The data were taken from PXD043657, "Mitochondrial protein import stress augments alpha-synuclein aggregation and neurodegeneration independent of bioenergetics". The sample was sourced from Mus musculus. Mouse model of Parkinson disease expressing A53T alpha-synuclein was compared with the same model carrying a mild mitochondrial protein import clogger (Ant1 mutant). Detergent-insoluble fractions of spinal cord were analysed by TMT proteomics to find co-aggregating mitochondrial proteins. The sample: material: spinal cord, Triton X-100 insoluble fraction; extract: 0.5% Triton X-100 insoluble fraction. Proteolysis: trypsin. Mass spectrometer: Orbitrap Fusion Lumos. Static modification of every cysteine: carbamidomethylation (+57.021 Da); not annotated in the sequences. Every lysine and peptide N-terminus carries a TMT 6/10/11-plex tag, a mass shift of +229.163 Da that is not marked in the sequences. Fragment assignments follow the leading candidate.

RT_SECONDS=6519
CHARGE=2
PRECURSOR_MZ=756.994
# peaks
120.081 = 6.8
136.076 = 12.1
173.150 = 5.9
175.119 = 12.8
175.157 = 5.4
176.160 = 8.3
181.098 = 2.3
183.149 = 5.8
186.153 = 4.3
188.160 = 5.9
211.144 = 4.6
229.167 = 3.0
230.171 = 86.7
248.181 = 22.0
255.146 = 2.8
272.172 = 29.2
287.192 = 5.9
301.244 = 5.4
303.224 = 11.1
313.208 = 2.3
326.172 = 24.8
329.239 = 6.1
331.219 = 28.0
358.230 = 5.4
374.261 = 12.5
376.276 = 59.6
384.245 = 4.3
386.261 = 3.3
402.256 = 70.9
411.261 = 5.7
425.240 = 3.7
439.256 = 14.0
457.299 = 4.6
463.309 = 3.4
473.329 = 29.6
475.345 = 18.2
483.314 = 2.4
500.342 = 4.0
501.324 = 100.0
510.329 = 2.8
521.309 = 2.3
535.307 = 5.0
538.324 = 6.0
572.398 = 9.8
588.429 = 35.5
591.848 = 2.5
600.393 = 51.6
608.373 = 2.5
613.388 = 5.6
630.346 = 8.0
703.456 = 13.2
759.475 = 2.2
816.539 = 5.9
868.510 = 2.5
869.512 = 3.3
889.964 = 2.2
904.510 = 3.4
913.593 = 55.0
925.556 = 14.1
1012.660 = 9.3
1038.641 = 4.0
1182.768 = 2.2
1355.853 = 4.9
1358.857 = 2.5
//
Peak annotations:
m/z 183.149: int PL-CO
m/z 211.144: int PL
m/z 230.171: whole tag
m/z 303.224: a1
m/z 326.172: int PLD
m/z 331.219: b1
m/z 374.261: a2
m/z 376.276: y1
m/z 384.245: b2-H2O
m/z 402.256: b2
m/z 425.240: int VPLD
m/z 439.256: int PLDL
m/z 457.299: y6++
m/z 473.329: a3
m/z 475.345: y2
m/z 483.314: b3-H2O
m/z 501.324: b3
m/z 538.324: int PLDLV
m/z 572.398: a4
m/z 588.429: y3
m/z 600.393: b4
m/z 703.456: y4
m/z 816.539: y5
m/z 913.593: y6
m/z 925.556: b7
m/z 1012.660: y7
m/z 1038.641: b8
m/z 1182.768: y9
First choice: TAVVPLDLVK (99%)
Modified residues: only the fixed ones
Elemental formula: C65[13C]8H127N13[15N]2O18
Theoretical neutral mass: 1511.9693 Da
Intensity explained: 76%
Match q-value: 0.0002
From protein: Solute carrier family 25 member 3 (Slc25a3, Q8VEM8)
Observed mass: 1511.973 Da
Peptide ends: one end was not made by the enzyme